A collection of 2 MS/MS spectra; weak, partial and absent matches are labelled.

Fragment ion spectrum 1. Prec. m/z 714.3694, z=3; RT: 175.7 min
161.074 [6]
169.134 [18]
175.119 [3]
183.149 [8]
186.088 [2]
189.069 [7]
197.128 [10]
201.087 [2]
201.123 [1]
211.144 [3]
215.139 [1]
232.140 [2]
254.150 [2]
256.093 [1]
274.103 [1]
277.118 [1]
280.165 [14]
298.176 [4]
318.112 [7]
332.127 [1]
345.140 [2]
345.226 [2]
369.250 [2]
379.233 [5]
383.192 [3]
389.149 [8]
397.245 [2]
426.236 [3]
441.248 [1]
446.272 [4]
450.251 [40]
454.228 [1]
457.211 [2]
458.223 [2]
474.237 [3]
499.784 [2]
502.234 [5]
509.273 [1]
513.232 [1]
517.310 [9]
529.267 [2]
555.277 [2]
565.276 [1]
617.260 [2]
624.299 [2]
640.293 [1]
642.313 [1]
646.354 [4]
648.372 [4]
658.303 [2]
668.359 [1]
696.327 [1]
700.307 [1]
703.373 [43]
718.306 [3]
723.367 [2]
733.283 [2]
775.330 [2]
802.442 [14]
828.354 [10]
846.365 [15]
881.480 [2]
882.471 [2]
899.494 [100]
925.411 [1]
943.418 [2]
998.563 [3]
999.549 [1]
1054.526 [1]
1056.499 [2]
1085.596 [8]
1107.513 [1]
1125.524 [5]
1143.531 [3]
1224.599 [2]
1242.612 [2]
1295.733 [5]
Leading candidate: GMEALDTGAPISVPVGEATLGR - uncertain, 55%; GMEIADTGAPISVPVGEATLGR - uncertain, 45%
The evidence is split between these peptides.
Explained peaks, assuming the first:
161.074,a2
169.134,internal-VP-CO
175.119,y1
183.149,internal-PI-CO
189.069,b2
197.128,internal-VP
201.087,internal-EA
201.123,internal-IS
211.144,internal-PI
215.139,internal-TL
232.140,y2
254.150,internal-PVG
256.093,internal-DTG-H2O
274.103,internal-DTG
280.165,internal-PIS-H2O
298.176,internal-PIS
318.112,b3
332.127,internal-MEA
345.140,internal-DTGA
345.226,y3
383.192,internal-PVGE
389.149,b4
397.245,internal-PISV
441.248,y9-H2O++
446.272,y4
450.251,y9++
454.228,internal-PVGEA
474.237,a5
499.784,y10++
502.234,b5
517.310,y5
555.277,internal-PVGEAT
617.260,b6
646.354,y6
648.372,y13++
703.373,y7
718.306,b7
775.330,b8
802.442,y8
828.354,b9-H2O
846.365,b9
881.480,y9-H2O
882.471,y9-NH3
899.494,y9
925.411,b10-H2O
943.418,b10
998.563,y10
1056.499,b11
1085.596,y11
1125.524,b12-H2O
1143.531,b12
1224.599,b13-H2O
1242.612,b13
1295.733,y13

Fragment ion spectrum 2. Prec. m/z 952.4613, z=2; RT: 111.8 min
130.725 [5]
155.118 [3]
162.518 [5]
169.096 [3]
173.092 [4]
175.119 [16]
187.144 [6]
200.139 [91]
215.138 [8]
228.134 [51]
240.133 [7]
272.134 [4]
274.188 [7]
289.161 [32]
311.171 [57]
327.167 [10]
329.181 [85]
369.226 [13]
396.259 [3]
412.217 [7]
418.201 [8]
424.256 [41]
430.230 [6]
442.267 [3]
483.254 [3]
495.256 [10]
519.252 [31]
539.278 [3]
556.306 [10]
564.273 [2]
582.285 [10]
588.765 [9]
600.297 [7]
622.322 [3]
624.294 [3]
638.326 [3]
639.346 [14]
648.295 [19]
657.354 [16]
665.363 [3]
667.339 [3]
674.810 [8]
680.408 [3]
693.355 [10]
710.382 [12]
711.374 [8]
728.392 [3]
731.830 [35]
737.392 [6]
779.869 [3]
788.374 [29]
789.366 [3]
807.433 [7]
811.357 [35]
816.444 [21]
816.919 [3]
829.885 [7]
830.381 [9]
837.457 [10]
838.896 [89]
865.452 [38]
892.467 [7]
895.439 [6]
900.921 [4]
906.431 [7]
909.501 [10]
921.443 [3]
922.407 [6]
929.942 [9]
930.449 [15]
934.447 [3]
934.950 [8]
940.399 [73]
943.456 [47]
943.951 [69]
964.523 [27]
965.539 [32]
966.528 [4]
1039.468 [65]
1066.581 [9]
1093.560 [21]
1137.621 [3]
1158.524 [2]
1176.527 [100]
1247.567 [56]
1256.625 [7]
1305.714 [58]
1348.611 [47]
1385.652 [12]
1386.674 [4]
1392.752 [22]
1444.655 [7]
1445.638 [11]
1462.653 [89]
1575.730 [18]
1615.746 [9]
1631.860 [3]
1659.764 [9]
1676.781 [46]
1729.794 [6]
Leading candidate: [Carbamidomethyl]-GITINTAHVEYETENR - favoured, 80%; none of these - outside chance, 20%
Explained peaks:
173.092,internal-TA
175.119,y1
187.144,internal-IT-CO
200.139,a2
215.138,internal-IT
228.134,b2
272.134,y2-NH3
289.161,y2
311.171,b3-H2O
329.181,b3
418.201,y3
424.256,b4-H2O
430.230,internal-TINT
442.267,b4
519.252,y4
539.278,b5-NH3
556.306,b5
588.765,y9++
639.346,b6-H2O
648.295,y5
657.354,b6
674.810,y11++
710.382,b7-H2O
728.392,b7
731.830,y12++
788.374,y13++
811.357,y6
829.885,y14-H2O++
830.381,y14-NH3++
837.457,a8
838.896,y14++
865.452,b8
895.439,y15++
940.399,y7
943.456,precursor-H2O++
943.951,precursor-NH3++
964.523,b9
1039.468,y8
1093.560,b10
1158.524,y9-H2O
1176.527,y9
1247.567,y10
1256.625,b11
1348.611,y11
1444.655,y12-H2O
1445.638,y12-NH3
1462.653,y12
1575.730,y13
1615.746,b14
1659.764,y14-NH3
1676.781,y14
1729.794,b15

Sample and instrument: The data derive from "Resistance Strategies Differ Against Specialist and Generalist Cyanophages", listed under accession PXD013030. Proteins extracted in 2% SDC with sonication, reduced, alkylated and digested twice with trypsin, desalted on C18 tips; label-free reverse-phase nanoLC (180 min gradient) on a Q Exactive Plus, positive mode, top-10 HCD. Recorded for this sample: organism: Synechococcus; treatment: cyanophage infection. For digestion, trypsin was used. Ion dissociation was performed by HCD.